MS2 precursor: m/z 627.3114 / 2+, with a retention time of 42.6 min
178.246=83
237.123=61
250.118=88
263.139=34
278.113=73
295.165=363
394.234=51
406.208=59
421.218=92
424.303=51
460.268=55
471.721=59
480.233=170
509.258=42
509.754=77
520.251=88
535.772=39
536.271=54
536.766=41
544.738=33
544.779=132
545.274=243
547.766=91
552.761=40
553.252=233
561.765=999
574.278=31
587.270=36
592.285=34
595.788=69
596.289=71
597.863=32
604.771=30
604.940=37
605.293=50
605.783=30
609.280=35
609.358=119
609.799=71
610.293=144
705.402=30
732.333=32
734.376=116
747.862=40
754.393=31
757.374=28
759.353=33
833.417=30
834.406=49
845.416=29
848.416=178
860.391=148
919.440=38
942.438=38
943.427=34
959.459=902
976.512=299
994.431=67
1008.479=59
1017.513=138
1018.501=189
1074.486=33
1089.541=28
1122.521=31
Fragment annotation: y2 +YL 295.165; y3 +V 394.234; y6 +PDQ 734.376; y7 +N 848.416; y8 +K 976.512; b2 +NY 278.113; b3 +K 406.208; b4 +N 520.251; b6 +PD 732.333; b7 +Q 860.391; b8 +V 959.459; b8(2+) 480.233; b9 +Y 1122.521; b9(2+) 561.765; b8-17 942.438; b8-17(2+) 471.721; b9-18(2+) 552.761; b9-17(2+) 553.252; a2 250.118; int(VY) 263.139
Peptide call: NYKNPDQVYL - very strong
Modified residues: none
Elemental formula: C57H84N14O18
Monoisotopic mass: 1252.6088 Da
Precursor error: -0.4 ppm
Explained intensity: 59%
Source protein: Serine/threonine-protein kinase VRK1 (VRK1, Q99986)
Position in protein: 186-195
Protein's organism: Homo sapiens
Neutral mass: 1252.608 Da

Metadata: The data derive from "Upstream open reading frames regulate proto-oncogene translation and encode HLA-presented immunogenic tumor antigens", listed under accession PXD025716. Derived from Homo sapiens. Sample conditions: material: CD34-enriched hematopoietic progenitor cells from mobilized blood; clinical group: benign (no hematological malignancy); extract: HLA class I peptides (W6/32 immunoaffinity); method: nano-LC-MS/MS, Orbitrap Fusion Lumos, CID, positive. The workflow contained no protease digestion step. How were the ions fragmented? By CID.